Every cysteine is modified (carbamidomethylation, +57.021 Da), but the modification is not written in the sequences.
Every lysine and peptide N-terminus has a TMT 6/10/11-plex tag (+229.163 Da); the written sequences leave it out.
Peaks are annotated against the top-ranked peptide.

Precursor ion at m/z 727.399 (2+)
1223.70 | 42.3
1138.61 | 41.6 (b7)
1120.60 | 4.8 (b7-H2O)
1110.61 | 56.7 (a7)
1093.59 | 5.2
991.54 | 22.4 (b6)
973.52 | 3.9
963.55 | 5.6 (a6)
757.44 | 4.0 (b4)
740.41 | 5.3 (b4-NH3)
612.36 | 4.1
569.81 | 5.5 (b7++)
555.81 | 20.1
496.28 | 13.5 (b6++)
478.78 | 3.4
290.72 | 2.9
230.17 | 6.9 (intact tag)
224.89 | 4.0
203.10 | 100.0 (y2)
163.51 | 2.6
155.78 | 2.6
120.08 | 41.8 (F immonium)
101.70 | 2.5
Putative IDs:
1) LREEFSFIPS - 70%

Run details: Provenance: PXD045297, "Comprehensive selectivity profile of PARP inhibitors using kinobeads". Organism of origin: Homo sapiens. Sample conditions: material: lysate mix of HEK293, K-562, HepG2 cells and placenta; method: kinobeads pull-down, TMT labelled. Digestion: trypsin.